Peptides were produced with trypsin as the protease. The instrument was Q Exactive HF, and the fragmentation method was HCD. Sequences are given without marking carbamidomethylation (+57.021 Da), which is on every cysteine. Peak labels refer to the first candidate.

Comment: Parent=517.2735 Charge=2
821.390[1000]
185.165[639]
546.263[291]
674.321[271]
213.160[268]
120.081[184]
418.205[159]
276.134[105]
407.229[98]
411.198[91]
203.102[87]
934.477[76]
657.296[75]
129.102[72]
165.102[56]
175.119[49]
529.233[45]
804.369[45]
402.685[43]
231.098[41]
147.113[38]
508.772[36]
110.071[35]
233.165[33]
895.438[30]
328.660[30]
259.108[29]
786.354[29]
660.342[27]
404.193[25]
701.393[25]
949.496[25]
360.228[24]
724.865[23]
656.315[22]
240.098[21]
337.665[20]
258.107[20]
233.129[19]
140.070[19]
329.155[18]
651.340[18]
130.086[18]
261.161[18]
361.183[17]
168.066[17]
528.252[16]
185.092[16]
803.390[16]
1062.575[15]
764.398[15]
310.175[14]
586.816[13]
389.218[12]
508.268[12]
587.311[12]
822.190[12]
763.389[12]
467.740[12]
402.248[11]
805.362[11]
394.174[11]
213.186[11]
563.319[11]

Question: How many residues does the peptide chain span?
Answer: It has 9 residues.

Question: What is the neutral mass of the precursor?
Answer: Multiplying (m/z − 1.00728) by 2 gives a neutral mass of 1032.532 Da.

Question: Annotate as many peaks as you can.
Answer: y1 +R at 175.119, y3 +GE at 361.183, y4 +G at 418.205, y5 +Q at 546.263, y6 +Q at 674.321, y6++ at 337.665, y7 +F at 821.390, y7++ at 411.198, y8 +I at 934.477, y8++ at 467.740, b2 +VI at 213.160, b3 +F at 360.228, y5-H2O at 528.252, y5-NH3 at 529.233, y6-H2O at 656.315, y6-NH3 at 657.296, y6-H2O++ at 328.660, y6-NH3++ at 329.155, y7-NH3 at 804.369, y7-NH3++ at 402.685, a2 at 185.165, precursor-H2O++ at 508.268, internal IF-CO at 233.165, internal IF at 261.161, internal FQ at 276.134, internal IFQ at 389.218, internal FQQ at 404.193, imm(F) at 120.081

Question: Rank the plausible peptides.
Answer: VIFQQGGER (high, 99%)

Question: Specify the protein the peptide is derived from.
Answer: Unconventional myosin-Id (myo1d, A0A8D3EAK2), residues 191 to 199; it is shared, with other genes numbering 1.

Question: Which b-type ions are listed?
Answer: b2 and b3.

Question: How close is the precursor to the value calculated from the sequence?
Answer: The theoretical m/z is 517.2749, which gives an error of -2.7 ppm.